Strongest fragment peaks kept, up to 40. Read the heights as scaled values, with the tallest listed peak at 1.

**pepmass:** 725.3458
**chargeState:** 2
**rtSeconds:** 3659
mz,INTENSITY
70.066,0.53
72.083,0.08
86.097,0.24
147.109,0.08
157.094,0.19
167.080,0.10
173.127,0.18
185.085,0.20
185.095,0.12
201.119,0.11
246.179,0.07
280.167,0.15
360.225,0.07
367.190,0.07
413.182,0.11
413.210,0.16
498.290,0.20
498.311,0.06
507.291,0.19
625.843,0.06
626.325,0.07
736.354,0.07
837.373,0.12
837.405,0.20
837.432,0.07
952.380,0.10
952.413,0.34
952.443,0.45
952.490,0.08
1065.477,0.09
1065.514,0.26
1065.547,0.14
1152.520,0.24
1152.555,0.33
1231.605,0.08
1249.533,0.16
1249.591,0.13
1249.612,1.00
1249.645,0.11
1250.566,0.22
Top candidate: LSPSIDTNDFNVK [0.99]
Chemical formula: C63H100N16O23
Calculated mass: 1448.7147 Da
Share of listed intensity explained: 66%
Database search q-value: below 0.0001
Protein's organism: Limosilactobacillus reuteri
Measured neutral mass: 1448.677 Da
Ion assignments: {"immonium P": 70.066, "immonium V": 72.083, "immonium L/I": 86.097, "y1": 147.109, "int. SP-CO": 157.094, "int. SP-H2O": 167.080, "a2": 173.127, "int. SP": 185.095, "b2": 201.119, "y2": 246.179, "b3-H2O": 280.167, "y3": 360.225, "b4-H2O": 367.190, "b5": 498.290, "y4": 507.291, "y6": 736.354, "y7": 837.405, "y8": 952.443, "y9": 1065.514, "y10": 1152.555, "y11-H2O": 1231.605, "y11": 1249.612}

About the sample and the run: Conditions of this sample: organism: Lactobacillus reuteri; strain: ATCC 23272; material: cell pellet; time: 60 h growth; medium: MRS broth, anaerobic. The digest was prepared with trypsin. The experiment used TripleTOF 5600 as its mass spectrometer.